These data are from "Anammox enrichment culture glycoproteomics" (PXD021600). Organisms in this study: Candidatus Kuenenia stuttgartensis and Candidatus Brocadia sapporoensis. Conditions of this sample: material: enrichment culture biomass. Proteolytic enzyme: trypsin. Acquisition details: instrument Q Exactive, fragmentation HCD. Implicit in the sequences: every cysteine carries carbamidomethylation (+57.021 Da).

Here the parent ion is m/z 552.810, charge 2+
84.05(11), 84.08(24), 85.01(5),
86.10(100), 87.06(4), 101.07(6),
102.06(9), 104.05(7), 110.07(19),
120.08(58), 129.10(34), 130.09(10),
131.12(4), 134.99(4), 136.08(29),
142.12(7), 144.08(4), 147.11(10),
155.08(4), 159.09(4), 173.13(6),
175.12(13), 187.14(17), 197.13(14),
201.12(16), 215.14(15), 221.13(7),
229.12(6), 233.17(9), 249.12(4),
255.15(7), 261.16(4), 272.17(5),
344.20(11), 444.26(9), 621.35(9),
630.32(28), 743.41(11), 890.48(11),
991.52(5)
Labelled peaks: 175.12 = y1, 272.17 = y2, 444.26 = y4, 630.32 = y6, 743.41 = y7, 890.48 = y8, 991.52 = y9, 215.14 = b2, 255.15 = y2-17, 197.13 = b2-18, 344.20 = b3-18, 187.14 = a2, 221.13 = int(TF-28), 233.17 = int(FL-28), 249.12 = int(TF), 261.16 = int(FL), 84.05 = immonium E-18, 86.10 = immonium L/I, 102.06 = immonium E, 120.08 = immonium F
Putative peptide: ITFLGEATPR [0.99]
Formula: C50H81N13O15 | Source protein: Porin (KsCSTR_39380, Q1PUL0) | Protein positions: 137-146 | Organism: Kuenenia stuttgartiensis | Observed mass: 1103.605 Da | Residues the ladder does not order: G5-E6, A7-T8